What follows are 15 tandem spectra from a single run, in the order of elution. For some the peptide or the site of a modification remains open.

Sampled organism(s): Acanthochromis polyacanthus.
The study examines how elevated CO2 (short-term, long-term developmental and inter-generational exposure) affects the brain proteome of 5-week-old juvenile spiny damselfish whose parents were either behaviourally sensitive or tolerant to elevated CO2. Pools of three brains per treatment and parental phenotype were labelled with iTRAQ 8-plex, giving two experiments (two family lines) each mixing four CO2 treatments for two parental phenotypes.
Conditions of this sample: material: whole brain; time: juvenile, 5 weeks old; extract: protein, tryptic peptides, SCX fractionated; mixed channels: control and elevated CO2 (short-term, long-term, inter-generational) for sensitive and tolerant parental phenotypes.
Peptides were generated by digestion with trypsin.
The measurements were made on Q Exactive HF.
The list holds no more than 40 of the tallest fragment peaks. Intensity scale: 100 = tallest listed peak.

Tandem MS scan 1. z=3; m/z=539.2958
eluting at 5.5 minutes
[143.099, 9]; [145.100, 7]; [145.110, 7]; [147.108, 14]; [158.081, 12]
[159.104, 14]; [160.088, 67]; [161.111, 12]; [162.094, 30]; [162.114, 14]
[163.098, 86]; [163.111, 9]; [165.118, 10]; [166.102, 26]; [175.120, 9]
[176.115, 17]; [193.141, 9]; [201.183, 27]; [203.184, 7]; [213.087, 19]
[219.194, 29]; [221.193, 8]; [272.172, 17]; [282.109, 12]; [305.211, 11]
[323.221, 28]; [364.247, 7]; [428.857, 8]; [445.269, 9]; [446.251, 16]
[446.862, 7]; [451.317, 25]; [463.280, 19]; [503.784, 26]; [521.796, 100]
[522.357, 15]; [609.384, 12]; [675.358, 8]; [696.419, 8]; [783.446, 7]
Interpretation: [iTRAQ8plex]-SAPDSASSSAK[iTRAQ8plex] [fairly confident]
Precursor error: -1.2 ppm
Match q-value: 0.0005
From protein: Synapsin-1 (A0A3Q1EXW1)
Fragment ions:
| m/z | ion |
|---|---|
| 451.32 | y1 |
| 522.36 | y2 |
| 609.38 | y3 |
| 696.42 | y4 |
| 783.45 | y5 |
| 463.28 | b2 |
| 675.36 | b4 |
| 445.27 | b2-H2O |
| 364.25 | a1 |
| 305.21 | tag ion |

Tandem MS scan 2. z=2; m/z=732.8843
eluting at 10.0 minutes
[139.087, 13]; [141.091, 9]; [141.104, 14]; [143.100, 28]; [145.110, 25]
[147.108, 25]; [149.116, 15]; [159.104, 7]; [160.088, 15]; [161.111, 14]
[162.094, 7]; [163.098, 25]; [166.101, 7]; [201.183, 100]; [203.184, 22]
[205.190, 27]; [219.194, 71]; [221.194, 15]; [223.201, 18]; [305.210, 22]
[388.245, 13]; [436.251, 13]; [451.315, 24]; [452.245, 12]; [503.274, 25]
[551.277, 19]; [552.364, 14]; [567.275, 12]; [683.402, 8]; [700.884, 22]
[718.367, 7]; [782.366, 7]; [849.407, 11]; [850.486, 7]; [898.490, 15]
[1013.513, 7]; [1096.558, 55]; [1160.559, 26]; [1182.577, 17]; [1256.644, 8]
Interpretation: [iTRAQ8plex]-M[Oxidation]DSQMTK[iTRAQ8plex] [fairly confident]
Precursor error: -2.3 ppm
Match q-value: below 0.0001
From protein: Syntaxin-1B (A0A3Q1HTA1)
Fragment ions:
| m/z | ion |
|---|---|
| 451.32 | y1 |
| 552.36 | y2 |
| 683.40 | y3 |
| 898.49 | y5 |
| 1013.51 | y6 |
| 452.25 | b1 |
| 567.28 | b2 |
| 782.37 | b4 |
| 503.27 | b2-CH4SO |
| 718.37 | b4-CH4SO |
| 849.41 | b5-CH4SO |
| 700.88 | p-CH4SO^2 |
| 305.21 | tag ion |

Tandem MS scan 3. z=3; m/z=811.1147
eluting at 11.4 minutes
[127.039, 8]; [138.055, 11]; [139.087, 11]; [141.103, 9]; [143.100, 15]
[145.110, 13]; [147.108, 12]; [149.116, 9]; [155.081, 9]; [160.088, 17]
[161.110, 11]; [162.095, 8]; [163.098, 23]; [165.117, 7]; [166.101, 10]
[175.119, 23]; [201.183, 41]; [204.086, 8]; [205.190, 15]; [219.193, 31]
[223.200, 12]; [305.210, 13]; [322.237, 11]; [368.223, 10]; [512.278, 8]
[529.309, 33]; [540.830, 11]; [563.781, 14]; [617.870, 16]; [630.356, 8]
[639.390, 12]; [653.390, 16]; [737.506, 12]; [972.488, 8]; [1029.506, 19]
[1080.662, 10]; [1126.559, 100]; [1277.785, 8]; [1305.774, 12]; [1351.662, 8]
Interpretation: [iTRAQ8plex]-K[iTRAQ8plex]AGTGGPGAPGGGNNTPGTVR [fairly confident]
Precursor error: +1.4 ppm
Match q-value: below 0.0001
From protein: Dynein light intermediate chain (A0A3Q1H4S3)
Fragment ions:
| m/z | ion |
|---|---|
| 175.12 | y1 |
| 529.31 | y5 |
| 630.36 | y6 |
| 972.49 | y10 |
| 1029.51 | y11 |
| 1126.56 | y12 |
| 563.78 | y12^2 |
| 1351.66 | y15 |
| 737.51 | b1 |
| 1080.66 | b6 |
| 540.83 | b6^2 |
| 617.87 | b8^2 |
| 1305.77 | b9 |
| 653.39 | b9^2 |
| 512.28 | y5-NH3 |
| 1277.79 | a9 |
| 155.08 | int. GP |
| 305.21 | tag ion |

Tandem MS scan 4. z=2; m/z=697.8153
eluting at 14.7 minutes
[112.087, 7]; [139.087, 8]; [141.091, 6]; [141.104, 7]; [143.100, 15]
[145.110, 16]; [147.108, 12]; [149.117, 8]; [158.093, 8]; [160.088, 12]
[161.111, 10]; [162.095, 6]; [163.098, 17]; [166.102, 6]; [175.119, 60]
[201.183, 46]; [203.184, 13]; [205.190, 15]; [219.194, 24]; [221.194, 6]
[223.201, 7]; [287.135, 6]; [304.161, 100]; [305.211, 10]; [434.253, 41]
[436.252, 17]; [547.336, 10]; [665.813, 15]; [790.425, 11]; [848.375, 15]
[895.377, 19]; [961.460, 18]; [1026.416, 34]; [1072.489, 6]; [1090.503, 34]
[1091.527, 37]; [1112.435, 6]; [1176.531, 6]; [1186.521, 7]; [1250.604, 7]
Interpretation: [iTRAQ8plex]-MSM[Oxidation]MNSMSR [tentative]; alternatively [iTRAQ8plex]-MSMM[Oxidation]NSMSR [doubtful]; alternatively [iTRAQ8plex]-MSMMNSM[Oxidation]SR [doubtful]
Fragment ions, taking the likeliest candidate:
| m/z | ion |
|---|---|
| 175.12 | y1 |
| 436.25 | b1 |
| 158.09 | y1-NH3 |
| 895.38 | y8-CH4SO |
| 665.81 | p-CH4SO^2 |
| 112.09 | R-NH3 immonium |
| 305.21 | tag ion |

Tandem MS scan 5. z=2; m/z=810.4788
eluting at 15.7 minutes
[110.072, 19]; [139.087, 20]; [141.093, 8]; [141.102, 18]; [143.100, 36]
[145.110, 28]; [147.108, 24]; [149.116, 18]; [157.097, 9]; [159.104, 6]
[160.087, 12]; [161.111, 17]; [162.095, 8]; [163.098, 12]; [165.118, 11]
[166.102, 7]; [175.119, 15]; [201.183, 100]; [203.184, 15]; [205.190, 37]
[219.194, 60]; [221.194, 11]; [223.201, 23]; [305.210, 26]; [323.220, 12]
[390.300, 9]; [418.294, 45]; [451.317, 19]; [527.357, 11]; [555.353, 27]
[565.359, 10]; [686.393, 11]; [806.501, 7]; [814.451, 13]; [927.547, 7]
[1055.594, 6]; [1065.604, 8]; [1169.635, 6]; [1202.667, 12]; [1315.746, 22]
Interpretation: [iTRAQ8plex]-LHMQLQNK[iTRAQ8plex] [confident]
Precursor error: -0.5 ppm
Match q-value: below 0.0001
From protein: NSF attachment protein beta (A0A3Q1GCT3)
Fragment ions:
| m/z | ion |
|---|---|
| 451.32 | y1 |
| 565.36 | y2 |
| 806.50 | y4 |
| 1065.60 | y6 |
| 1202.67 | y7 |
| 418.29 | b1 |
| 555.35 | b2 |
| 686.39 | b3 |
| 814.45 | b4 |
| 1055.59 | b6 |
| 1169.64 | b7 |
| 390.30 | a1 |
| 527.36 | a2 |
| 110.07 | H immonium |
| 305.21 | tag ion |

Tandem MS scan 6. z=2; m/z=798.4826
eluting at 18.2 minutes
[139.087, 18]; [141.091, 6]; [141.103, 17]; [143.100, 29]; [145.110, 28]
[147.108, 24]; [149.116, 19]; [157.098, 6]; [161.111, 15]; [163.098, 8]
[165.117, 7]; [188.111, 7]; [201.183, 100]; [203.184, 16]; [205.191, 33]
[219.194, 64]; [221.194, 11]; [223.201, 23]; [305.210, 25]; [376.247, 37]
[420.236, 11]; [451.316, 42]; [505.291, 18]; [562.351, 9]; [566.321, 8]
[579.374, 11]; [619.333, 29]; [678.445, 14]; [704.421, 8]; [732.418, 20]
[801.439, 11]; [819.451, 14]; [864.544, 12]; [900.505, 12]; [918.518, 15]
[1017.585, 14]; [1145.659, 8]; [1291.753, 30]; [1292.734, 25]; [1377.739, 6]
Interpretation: [iTRAQ8plex]-AENISVVQK[iTRAQ8plex] [confident]
Precursor error: +0.2 ppm
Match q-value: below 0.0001
From protein: Coronin (A0A3Q1F4F1)
Fragment ions:
| m/z | ion |
|---|---|
| 451.32 | y1 |
| 579.37 | y2 |
| 678.45 | y3 |
| 864.54 | y5 |
| 376.25 | b1 |
| 505.29 | b2 |
| 619.33 | b3 |
| 732.42 | b4 |
| 819.45 | b5 |
| 918.52 | b6 |
| 1017.59 | b7 |
| 562.35 | y2-NH3 |
| 801.44 | b5-H2O |
| 900.51 | b6-H2O |
| 704.42 | a4 |
| 305.21 | tag ion |

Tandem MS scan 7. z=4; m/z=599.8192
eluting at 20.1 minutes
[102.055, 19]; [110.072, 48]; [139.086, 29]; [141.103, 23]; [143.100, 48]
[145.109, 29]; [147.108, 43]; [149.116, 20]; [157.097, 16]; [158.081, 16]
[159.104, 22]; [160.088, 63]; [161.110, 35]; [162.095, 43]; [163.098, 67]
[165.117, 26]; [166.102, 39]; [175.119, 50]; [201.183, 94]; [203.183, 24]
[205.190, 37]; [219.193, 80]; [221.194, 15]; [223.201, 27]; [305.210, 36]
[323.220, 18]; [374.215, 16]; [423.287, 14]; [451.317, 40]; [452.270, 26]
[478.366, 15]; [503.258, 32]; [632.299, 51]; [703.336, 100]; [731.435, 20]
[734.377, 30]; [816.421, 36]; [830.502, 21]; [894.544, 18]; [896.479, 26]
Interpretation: [iTRAQ8plex]-GGIAQVHAENGEIIAEEQAR [fairly confident]
Precursor error: +3.3 ppm
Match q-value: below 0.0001
From protein: Dihydropyrimidinase like 3 (A0A3Q1GHY4)
Fragment ions:
| m/z | ion |
|---|---|
| 175.12 | y1 |
| 374.22 | y3 |
| 503.26 | y4 |
| 632.30 | y5 |
| 703.34 | y6 |
| 816.42 | y7 |
| 731.44 | b5 |
| 830.50 | b6 |
| 734.38 | b12^2 |
| 102.06 | E immonium |
| 110.07 | H immonium |
| 305.21 | tag ion |

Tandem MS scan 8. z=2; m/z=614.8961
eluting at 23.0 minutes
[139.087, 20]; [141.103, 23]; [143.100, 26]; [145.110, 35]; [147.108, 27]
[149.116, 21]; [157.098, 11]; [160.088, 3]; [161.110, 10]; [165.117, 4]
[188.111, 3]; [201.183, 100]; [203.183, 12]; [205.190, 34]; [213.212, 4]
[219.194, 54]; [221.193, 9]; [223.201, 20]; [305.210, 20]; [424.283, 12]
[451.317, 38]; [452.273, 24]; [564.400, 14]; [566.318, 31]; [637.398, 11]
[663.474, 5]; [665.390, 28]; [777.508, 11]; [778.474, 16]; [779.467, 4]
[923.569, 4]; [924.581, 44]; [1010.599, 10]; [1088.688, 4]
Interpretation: [Acetyl]-EALLPVLK[iTRAQ8plex] [fairly confident]
Precursor error: +2.5 ppm
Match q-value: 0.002
From protein: TLC domain containing 1 (A0A3Q1G2T9)
Fragment ions:
| m/z | ion |
|---|---|
| 451.32 | y1 |
| 564.40 | y2 |
| 663.47 | y3 |
| 566.32 | b5 |
| 665.39 | b6 |
| 778.47 | b7 |

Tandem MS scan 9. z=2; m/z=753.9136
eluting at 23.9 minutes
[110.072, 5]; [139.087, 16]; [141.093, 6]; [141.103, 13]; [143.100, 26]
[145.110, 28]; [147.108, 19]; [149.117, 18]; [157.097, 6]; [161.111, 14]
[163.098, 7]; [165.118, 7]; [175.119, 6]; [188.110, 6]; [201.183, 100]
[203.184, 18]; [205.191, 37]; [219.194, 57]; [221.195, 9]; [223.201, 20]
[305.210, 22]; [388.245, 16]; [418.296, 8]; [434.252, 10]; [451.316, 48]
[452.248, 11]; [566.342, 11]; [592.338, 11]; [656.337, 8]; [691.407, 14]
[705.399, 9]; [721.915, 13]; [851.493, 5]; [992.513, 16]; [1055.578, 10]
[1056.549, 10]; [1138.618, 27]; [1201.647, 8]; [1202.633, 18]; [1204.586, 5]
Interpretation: [iTRAQ8plex]-M[Oxidation]GFVWDK[iTRAQ8plex] [fairly confident]
Precursor error: -2.4 ppm
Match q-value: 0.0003
Fragment ions:
| m/z | ion |
|---|---|
| 451.32 | y1 |
| 566.34 | y2 |
| 851.49 | y4 |
| 1055.58 | y6 |
| 452.25 | b1 |
| 656.34 | b3 |
| 592.34 | b3-CH4SO |
| 691.41 | b4-CH4SO |
| 992.51 | b6-CH4SO |
| 721.92 | p-CH4SO^2 |
| 305.21 | tag ion |

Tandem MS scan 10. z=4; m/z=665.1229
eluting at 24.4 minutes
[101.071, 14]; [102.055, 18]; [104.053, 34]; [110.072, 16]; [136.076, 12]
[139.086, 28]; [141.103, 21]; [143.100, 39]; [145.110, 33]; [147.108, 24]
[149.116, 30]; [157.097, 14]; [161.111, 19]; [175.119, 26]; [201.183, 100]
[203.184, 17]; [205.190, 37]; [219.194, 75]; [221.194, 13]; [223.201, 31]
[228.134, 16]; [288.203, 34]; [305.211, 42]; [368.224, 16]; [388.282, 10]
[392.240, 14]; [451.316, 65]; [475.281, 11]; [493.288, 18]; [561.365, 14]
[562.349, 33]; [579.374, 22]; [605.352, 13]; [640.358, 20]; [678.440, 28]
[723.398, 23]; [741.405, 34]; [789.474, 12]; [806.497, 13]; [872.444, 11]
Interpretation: [iTRAQ8plex]-STFTMEGDK[iTRAQ8plex]FVQVQK[iTRAQ8plex] [confident]
Precursor error: -1.4 ppm
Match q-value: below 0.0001
From protein: Cellular retinoic acid-binding protein 1 (A0A3Q1FVP0)
Fragment ions:
| m/z | ion |
|---|---|
| 451.32 | y1 |
| 579.37 | y2 |
| 678.44 | y3 |
| 806.50 | y4 |
| 392.24 | b1 |
| 493.29 | b2 |
| 640.36 | b3 |
| 741.41 | b4 |
| 872.44 | b5 |
| 561.37 | y2-H2O |
| 562.35 | y2-NH3 |
| 789.47 | y4-NH3 |
| 475.28 | b2-H2O |
| 723.40 | b4-H2O |
| 605.35 | int. GDK[iTRAQ8plex] |
| 101.07 | Q immonium |
| 102.06 | E immonium |
| 104.05 | M immonium |
| 305.21 | tag ion |

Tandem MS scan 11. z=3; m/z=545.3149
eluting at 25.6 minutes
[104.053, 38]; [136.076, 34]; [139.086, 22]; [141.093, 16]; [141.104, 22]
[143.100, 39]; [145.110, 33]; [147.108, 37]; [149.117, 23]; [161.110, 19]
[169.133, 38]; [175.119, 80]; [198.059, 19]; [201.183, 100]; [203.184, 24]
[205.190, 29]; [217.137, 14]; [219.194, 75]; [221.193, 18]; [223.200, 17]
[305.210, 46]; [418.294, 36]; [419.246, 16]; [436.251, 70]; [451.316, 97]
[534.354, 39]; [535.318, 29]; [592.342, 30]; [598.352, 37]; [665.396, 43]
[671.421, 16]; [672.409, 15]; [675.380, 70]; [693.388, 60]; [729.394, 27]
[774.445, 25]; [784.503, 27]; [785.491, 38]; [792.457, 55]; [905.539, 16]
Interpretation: [iTRAQ8plex]-MVGTVIMM[Oxidation]K[iTRAQ8plex] [confident]
Precursor error: +0.1 ppm
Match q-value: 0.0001
Fragment ions:
| m/z | ion |
|---|---|
| 451.32 | y1 |
| 598.35 | y2 |
| 729.39 | y3 |
| 436.25 | b1 |
| 535.32 | b2 |
| 592.34 | b3 |
| 693.39 | b4 |
| 792.46 | b5 |
| 905.54 | b6 |
| 534.35 | y2-CH4SO |
| 675.38 | b4-H2O |
| 774.45 | b5-H2O |
| 665.40 | a4 |
| 104.05 | M immonium |
| 305.21 | tag ion |

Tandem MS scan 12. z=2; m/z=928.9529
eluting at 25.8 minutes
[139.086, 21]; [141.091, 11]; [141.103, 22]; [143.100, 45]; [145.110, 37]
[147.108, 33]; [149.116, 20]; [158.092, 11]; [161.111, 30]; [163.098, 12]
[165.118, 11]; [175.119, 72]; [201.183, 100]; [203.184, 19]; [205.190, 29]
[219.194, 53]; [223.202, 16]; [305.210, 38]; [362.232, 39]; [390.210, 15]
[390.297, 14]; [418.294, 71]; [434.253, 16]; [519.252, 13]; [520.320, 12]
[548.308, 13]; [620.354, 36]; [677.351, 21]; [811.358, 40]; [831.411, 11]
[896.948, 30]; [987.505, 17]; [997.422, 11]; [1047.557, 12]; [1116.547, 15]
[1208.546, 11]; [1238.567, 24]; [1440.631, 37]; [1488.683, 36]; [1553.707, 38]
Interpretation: [iTRAQ8plex]-GWEEGVAMM[Oxidation]SVGQR [leaning]; alternatively [iTRAQ8plex]-GWEEGVAM[Oxidation]MSVGQR [doubtful]
From protein: peptidylprolyl isomerase (A0A3Q1FX87)
Fragment ions, taking the likeliest candidate:
| m/z | ion |
|---|---|
| 175.12 | y1 |
| 362.23 | b1 |
| 548.31 | b2 |
| 677.35 | b3 |
| 158.09 | y1-NH3 |
| 831.41 | y8-CH4SO |
| 987.51 | y10-CH4SO |
| 1116.55 | y11-CH4SO |
| 520.32 | a2 |
| 896.95 | p-CH4SO^2 |

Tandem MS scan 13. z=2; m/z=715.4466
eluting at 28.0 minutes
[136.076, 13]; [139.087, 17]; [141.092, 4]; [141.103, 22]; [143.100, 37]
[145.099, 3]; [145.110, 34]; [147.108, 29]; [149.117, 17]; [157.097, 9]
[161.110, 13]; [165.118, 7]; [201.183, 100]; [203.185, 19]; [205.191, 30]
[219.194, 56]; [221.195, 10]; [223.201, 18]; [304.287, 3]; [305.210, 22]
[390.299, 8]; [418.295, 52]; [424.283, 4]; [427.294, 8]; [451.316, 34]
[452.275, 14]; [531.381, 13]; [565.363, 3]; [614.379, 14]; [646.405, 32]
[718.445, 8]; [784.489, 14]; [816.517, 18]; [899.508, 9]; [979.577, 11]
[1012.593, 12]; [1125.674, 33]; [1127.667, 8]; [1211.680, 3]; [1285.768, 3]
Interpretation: [iTRAQ8plex]-ILDAVYK[iTRAQ8plex] [tentative]; alternatively [iTRAQ8plex]-LLDAVYK[iTRAQ8plex] [tentative]
Fragment ions, taking the likeliest candidate:
| m/z | ion |
|---|---|
| 451.32 | y1 |
| 614.38 | y2 |
| 784.49 | y4 |
| 899.51 | y5 |
| 1012.59 | y6 |
| 418.30 | b1 |
| 531.38 | b2 |
| 646.41 | b3 |
| 816.52 | b5 |
| 979.58 | b6 |
| 390.30 | a1 |
| 136.08 | Y immonium |
| 305.21 | tag ion |

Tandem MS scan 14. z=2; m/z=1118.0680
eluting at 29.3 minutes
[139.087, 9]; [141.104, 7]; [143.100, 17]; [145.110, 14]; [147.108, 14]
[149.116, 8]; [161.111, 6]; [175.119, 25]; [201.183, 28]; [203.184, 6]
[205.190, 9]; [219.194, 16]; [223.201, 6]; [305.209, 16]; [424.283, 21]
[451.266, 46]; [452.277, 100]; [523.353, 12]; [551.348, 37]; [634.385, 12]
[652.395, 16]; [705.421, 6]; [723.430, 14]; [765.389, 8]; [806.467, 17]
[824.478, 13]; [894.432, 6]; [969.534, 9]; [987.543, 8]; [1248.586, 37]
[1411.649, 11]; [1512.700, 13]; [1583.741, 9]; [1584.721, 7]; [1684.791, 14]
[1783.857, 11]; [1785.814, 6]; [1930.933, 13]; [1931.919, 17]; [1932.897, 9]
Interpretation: [iTRAQ8plex]-FVTATYPAGEEQADYLR [confident]
Precursor error: +2.3 ppm
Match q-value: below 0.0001
From protein: Programmed cell death 6-interacting protein (A0A3Q1FN14)
Fragment ions:
| m/z | ion |
|---|---|
| 175.12 | y1 |
| 451.27 | y3 |
| 765.39 | y6 |
| 894.43 | y7 |
| 1248.59 | y11 |
| 1411.65 | y12 |
| 1512.70 | y13 |
| 1583.74 | y14 |
| 1684.79 | y15 |
| 1783.86 | y16 |
| 452.28 | b1 |
| 551.35 | b2 |
| 652.40 | b3 |
| 723.43 | b4 |
| 824.48 | b5 |
| 987.54 | b6 |
| 634.39 | b3-H2O |
| 705.42 | b4-H2O |
| 806.47 | b5-H2O |
| 969.53 | b6-H2O |
| 1930.93 | b15-NH3 |
| 424.28 | a1 |
| 523.35 | a2 |

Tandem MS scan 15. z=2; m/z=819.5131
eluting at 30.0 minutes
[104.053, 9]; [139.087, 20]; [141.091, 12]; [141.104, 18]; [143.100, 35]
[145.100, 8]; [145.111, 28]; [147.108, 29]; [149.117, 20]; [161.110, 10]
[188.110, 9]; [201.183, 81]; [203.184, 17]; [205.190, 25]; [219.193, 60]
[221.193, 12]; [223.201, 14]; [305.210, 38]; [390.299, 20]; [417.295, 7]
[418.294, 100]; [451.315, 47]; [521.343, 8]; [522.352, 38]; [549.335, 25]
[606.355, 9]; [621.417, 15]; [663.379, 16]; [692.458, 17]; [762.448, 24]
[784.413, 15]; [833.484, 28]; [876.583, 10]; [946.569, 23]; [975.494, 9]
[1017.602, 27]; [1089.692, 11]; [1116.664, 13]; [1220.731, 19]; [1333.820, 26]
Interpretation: [iTRAQ8plex]-IMGGVALAVAK[iTRAQ8plex] [confident]
Precursor error: -2.6 ppm
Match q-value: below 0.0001
From protein: Hemoglobin, alpha embryonic 5 (A0A3Q1EWQ7)
Fragment ions:
| m/z | ion |
|---|---|
| 451.32 | y1 |
| 522.35 | y2 |
| 621.42 | y3 |
| 692.46 | y4 |
| 876.58 | y6 |
| 1089.69 | y9 |
| 1220.73 | y10 |
| 418.29 | b1 |
| 549.34 | b2 |
| 606.36 | b3 |
| 663.38 | b4 |
| 762.45 | b5 |
| 833.48 | b6 |
| 946.57 | b7 |
| 1017.60 | b8 |
| 1116.66 | b9 |
| 390.30 | a1 |
| 521.34 | a2 |
| 104.05 | M immonium |
| 305.21 | tag ion |